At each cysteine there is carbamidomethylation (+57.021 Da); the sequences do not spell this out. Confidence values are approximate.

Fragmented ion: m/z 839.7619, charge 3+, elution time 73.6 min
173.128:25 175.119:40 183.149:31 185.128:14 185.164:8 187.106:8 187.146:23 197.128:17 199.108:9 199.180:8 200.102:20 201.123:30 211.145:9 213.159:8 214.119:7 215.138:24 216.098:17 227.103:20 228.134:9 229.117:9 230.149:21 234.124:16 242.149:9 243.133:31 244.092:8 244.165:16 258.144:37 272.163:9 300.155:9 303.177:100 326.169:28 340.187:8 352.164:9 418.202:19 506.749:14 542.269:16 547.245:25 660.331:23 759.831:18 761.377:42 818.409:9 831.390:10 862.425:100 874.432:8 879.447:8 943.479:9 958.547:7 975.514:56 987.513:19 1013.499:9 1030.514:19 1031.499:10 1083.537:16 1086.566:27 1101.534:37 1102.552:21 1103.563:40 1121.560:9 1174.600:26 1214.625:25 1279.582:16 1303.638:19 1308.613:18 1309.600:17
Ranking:
1. SSDSKPLDLSALEAQITTLEDQR: 99%
Modified residues: none; Calculated mass: 2516.2606 Da; Precursor error: +1.3 ppm; Bond coverage: 14 of 22; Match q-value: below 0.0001
Identified fragments:
175.119  y1 +R
303.177  y2 +Q
418.202  y3 +D
547.245  y4 +E
660.331  y5 +L
761.377  y6 +T
862.425  y7 +T
975.514  y8 +I
1103.563  y9 +Q
1174.600  y10 +A
1303.638  y11 +E
943.479  b9
1030.514  b10 +S
1101.534  b11 +A
1214.625  b12 +L
1013.499  b10-NH3
506.749  b10-H2O^2
1083.537  b11-H2O
542.269  b11-H2O^2
173.128  LS-CO internal
183.149  PL-CO internal
185.128  AL internal
197.128  IT-H2O internal
200.102  AQ internal
201.123  LS internal
211.145  PL internal
215.138  IT internal
216.098  DQ-CO internal
229.117  LD internal
242.149  QI internal
243.133  LE internal
244.092  DQ internal
326.169  PLD internal

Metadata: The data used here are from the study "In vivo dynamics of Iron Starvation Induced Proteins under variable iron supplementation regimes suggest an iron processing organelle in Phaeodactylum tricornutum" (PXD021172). The analysed material came from Phaeodactylum tricornutum. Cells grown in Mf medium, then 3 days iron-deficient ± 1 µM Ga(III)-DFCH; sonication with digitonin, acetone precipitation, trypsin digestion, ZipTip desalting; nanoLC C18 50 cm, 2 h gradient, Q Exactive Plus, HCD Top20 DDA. Sample details: material: cells. Protease: trypsin. These spectra were measured on Q Exactive Plus.